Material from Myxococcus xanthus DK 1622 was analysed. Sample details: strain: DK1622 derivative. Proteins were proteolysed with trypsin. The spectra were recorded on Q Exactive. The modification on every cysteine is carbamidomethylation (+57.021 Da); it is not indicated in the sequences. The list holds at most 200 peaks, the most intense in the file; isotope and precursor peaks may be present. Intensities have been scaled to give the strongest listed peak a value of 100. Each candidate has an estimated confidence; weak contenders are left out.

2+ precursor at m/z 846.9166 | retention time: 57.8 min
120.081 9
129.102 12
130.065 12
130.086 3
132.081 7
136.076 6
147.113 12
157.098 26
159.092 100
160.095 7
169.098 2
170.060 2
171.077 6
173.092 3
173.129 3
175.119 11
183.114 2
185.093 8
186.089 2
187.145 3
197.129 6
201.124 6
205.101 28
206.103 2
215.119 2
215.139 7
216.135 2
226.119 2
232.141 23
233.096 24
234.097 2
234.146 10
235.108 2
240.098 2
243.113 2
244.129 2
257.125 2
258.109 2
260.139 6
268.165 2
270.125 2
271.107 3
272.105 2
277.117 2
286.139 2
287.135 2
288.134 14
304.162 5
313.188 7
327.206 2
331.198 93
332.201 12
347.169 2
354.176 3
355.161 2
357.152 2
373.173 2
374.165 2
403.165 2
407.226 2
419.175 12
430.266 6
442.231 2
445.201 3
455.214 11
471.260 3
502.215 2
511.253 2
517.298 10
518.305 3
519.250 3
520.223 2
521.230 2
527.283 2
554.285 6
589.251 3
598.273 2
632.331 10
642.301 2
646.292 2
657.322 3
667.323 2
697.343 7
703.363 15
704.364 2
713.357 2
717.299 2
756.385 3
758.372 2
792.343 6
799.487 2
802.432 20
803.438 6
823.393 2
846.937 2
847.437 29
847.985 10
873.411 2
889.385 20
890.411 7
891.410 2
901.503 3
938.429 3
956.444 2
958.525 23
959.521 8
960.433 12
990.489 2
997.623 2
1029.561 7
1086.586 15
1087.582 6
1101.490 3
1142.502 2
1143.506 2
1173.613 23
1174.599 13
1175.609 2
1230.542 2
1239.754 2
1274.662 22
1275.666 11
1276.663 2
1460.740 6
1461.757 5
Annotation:
147.113  y1+ +K
234.146  y2+ +S
331.198  y3+ +P
430.266  y4+ +V
517.298  y5+ +S
632.331  y6+ +D
703.363  y7+ +A
802.432  y8+ +V
901.503  y9+ +V
958.525  y10+ +G
1029.561  y11+ +A
1086.586  y12+ +G
1173.613  y13+ +S
1274.662  y14+ +T
1460.740  y15+ +W
233.096  b2+ +TM
419.175  b3+ +W
520.223  b4+ +T
792.343  b8+
129.102  y1-H2O+
130.086  y1-NH3+
216.135  y2-H2O+
313.188  y3-H2O+
502.215  b4-H2O+
717.299  b7-H2O+
205.101  a2+
157.098  int. GV
185.093  int. PS
186.089  int. GAG
197.129  int. VP
260.139  int. WT-CO
270.125  int. WT-H2O
286.139  int. VAD
288.134  int. WT
327.206  int. AGVV
373.173  int. VADS
159.092  Imm-W
160.095  Imm-W M+1
206.103  a2+ M+1
234.097  b2+ M+1
332.201  y3+ M+1
518.305  y5+ M+1
521.230  b4+ M+1
704.364  y7+ M+1
803.438  y8+ M+1
959.521  y10+ M+1
1087.582  y12+ M+1
1275.666  y14+ M+1
1276.663  y14+ M+2
What it could be:
1) TMWTSGAGVVADSVPSK | 99%
Modified residues: none; Formula: C73H117N19O25S; Monoisotopic mass: 1691.8189 Da; Precursor mass error: -0.1 ppm; Share of listed intensity explained: 65%; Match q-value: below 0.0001; Order taken from the database: T1-M2